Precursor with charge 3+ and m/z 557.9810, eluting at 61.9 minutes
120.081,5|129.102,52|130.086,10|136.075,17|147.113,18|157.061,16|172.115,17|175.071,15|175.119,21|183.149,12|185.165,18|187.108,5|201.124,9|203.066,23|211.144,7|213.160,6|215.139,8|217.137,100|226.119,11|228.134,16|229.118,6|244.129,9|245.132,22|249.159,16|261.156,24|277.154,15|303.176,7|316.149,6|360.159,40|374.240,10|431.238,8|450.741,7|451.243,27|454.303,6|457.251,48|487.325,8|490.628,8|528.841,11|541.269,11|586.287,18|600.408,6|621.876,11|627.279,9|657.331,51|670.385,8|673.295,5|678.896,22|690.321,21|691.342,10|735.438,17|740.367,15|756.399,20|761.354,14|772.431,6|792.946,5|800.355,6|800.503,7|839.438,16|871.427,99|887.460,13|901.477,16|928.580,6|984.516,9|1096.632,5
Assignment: SDLNADKKAEILINK
Estimated confidence: near certain, 99%
Mods: none | Monoisotopic mass: 1670.9203 Da | Matched intensity: 25% | Cleavages seen: 11 of 14 | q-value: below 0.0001 | Protein: Microtubule-associated tumor suppressor 1 (MTUS1, Q9ULD2) | Residues: 559-573 | Taxon: Homo sapiens | Stretches of unproven order: A5-D6, K8-E10
Peak identities: {"y1-H2O": 129.10, "y1-NH3": 130.09, "y1": 147.11, "a2": 175.07, "b2": 203.07, "y2-NH3": 244.13, "y2": 261.16, "b3": 316.15, "y3": 374.24, "y4": 487.33, "y13 3+": 490.63, "y9 2+": 528.84, "y5": 600.41, "y11 2+": 621.88, "y12-NH3 2+": 670.39, "y12 2+": 678.90, "y13 2+": 735.44, "y14 2+": 792.95, "y8": 928.58}

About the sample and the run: The study covers Homo sapiens and Mus musculus. Proteins were subjected to digestion with trypsin. Instrument used: Q Exactive.